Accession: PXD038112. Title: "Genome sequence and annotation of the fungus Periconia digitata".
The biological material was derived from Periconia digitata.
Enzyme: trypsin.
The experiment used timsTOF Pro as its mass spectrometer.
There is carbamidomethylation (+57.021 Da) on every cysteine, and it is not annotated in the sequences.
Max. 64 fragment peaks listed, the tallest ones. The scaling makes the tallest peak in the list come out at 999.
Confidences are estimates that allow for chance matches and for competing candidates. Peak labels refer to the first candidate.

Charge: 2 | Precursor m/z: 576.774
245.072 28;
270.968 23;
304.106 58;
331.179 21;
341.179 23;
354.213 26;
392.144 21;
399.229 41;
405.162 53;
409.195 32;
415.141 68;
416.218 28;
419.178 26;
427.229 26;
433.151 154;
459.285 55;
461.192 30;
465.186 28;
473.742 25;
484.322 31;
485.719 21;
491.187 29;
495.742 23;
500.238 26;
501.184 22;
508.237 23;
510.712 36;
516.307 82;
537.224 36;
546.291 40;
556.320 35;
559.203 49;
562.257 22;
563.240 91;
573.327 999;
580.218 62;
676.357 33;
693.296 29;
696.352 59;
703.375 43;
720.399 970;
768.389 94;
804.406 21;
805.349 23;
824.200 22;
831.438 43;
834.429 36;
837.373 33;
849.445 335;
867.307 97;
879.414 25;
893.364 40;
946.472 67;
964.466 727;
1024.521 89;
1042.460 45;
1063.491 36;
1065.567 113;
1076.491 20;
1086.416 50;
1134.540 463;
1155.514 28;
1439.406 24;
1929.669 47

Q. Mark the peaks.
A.
459.285,y4
516.307,y5
573.327,y6
720.399,y7
849.445,y8
964.466,y9
304.106,b3
433.151,b4
580.218,b5
893.364,b9
703.375,y7-NH3
831.438,y8-H2O
416.218,y8-H2O(2+)
946.472,y9-H2O
473.742,y9-H2O(2+)
415.141,b4-H2O
245.072,internal-DE

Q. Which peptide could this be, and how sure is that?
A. STDEFGGAQLK (99%)

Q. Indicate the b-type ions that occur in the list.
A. b3, b4, b5 and b9.

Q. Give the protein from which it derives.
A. 26S proteasome regulatory subunit 6A (PDIGIT_LOCUS13482, A0A9W4UT85), residues 400 to 410.

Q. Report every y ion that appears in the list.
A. y4, y5, y6, y7, y8 and y9.

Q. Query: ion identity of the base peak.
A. The ion observed at m/z 573.327 is y6. It represents the last 6 residues (GGAQLK), charge 1+.